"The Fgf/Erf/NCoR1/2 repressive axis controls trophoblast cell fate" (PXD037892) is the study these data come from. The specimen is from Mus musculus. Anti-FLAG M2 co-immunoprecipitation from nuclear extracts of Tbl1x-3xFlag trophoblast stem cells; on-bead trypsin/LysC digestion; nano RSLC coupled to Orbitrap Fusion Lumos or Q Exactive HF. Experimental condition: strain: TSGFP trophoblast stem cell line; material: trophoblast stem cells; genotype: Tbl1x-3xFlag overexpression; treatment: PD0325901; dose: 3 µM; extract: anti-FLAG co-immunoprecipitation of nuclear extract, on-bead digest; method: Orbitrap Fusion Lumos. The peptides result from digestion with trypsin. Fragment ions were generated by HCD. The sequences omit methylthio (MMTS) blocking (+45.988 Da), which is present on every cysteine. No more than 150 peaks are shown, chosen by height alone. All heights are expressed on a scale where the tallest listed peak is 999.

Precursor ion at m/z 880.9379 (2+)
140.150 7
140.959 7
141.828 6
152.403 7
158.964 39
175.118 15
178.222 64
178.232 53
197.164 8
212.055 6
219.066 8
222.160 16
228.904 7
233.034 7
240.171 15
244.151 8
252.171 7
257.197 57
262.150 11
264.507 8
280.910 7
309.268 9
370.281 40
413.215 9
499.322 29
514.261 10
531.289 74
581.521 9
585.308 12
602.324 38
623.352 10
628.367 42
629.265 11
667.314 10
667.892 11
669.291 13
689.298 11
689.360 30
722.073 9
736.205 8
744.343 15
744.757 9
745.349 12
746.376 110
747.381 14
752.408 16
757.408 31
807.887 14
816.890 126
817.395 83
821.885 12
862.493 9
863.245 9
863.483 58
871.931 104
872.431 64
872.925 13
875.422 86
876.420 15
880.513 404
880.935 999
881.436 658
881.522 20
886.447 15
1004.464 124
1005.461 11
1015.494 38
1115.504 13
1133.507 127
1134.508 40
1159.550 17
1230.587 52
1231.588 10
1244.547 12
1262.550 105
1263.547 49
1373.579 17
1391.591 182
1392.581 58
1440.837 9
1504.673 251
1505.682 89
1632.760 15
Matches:
1. KKLEEEEEGSAPATSR (99%)
Calculated monoisotopic mass: 1759.8588 Da; Mass error: +1.4 ppm; Matched intensity: 79%; Bond coverage: 13 of 15; Protein: Targeting protein for Xklp2 (Tpx2, A2APB8); Location: 167-182; Taxon: Mus musculus; Residues the ladder does not order: P12-T14
Interpreted peaks: 175.118 is y1 | 240.171 is b2-NH3 | 257.197 is b2 | 262.150 is y2 | 370.281 is b3 | 499.322 is b4 | 514.261 is y5-NH3 | 531.289 is y5 | 602.324 is y6 | 628.367 is b5 | 689.360 is y7 | 746.376 is y8 | 747.381 is y8 isotope | 757.408 is b6 | 807.887 is y15-H2O++ | 816.890 is y15++ | 817.395 is y15++ isotope | 871.931 is precursor-H2O++ | 872.431 is precursor-H2O++ isotope | 875.422 is y9 | 876.420 is y9 isotope | 880.935 is precursor++ | 881.436 is precursor++ isotope | 886.447 is b7 | 1004.464 is y10 | 1005.461 is y10 isotope | 1015.494 is b8 | 1115.504 is y11-H2O | 1133.507 is y11 | 1134.508 is y11 isotope | 1159.550 is b10 | 1230.587 is b11 | 1231.588 is b11 isotope | 1244.547 is y12-H2O | 1262.550 is y12 | 1263.547 is y12 isotope | 1373.579 is y13-H2O | 1391.591 is y13 | 1504.673 is y14 | 1505.682 is y14 isotope | 1632.760 is y15